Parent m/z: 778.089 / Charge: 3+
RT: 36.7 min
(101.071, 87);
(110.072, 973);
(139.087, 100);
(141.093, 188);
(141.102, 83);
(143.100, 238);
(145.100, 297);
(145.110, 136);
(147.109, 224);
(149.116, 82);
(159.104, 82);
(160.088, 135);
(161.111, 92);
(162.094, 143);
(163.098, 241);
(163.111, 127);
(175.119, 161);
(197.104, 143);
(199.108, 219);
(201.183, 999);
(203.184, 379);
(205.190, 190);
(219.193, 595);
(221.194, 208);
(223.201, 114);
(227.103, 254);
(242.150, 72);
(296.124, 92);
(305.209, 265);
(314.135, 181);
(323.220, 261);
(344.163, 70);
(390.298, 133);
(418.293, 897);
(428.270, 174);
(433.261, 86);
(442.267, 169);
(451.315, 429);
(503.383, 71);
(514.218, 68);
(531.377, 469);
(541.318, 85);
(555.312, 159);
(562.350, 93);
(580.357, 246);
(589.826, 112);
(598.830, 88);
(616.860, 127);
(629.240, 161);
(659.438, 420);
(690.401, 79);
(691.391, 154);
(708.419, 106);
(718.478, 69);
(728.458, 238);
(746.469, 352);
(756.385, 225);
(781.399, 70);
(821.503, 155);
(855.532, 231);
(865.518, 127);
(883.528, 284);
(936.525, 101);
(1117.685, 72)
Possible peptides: {"[+304.2054]-LIQSHPESAEDLQEK[+304.2054]": "99%"}
Modifications: an iTRAQ 8-plex tag on the N-terminus and an iTRAQ 8-plex tag on K15
Elemental formula: C87[13C]14H166N26[15N]2O34
Calculated mass: 2331.2532 Da
Matched intensity: 57%
Cleavages seen: 12 of 14
Protein match: Spectrin alpha chain, non-erythrocytic 1 (SPTAN1, Q13813)
Observed mass: 2331.245 Da
Order not fixed by the main ion series: P6-E7, A9-E10
Marked peaks: 110.072 [H immonium] | 418.293 [b1] | 531.377 [b2] | 451.315 [y1] | 659.438 [b3] | 746.469 [b4] | 883.528 [b5] | 305.209 [whole tag] | 227.103 [int(PE)] | 580.357 [y2] | 728.458 [b4-H2O] | 855.532 [a5] | 756.385 [b11^2] | 199.108 [int(PE-CO)] | 314.135 [int(PES)] | 442.267 [b5^2] | 629.240 [int(PESAED)] | 555.312 [b7^2] | 821.503 [y4] | 691.391 [y3-NH3] | 390.298 [a1] | 865.518 [b5-H2O] | 589.826 [b8-H2O^2] | 708.419 [y3] | 936.525 [y5] | 562.350 [y2-H2O] | 296.124 [int(PES-H2O)] | 598.830 [b8^2] | 101.071 [Q immonium] | 433.261 [b5-H2O^2] | 690.401 [y3-H2O] | 242.150 [int(IQ)] | 503.383 [a2] | 718.478 [a4]

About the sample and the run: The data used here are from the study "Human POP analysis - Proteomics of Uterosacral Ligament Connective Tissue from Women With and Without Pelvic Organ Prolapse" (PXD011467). The sample is from Homo sapiens. Sample details: material: uterosacral ligament connective tissue. Peptides were produced with trypsin as the protease. Note that the instrument was Q Exactive.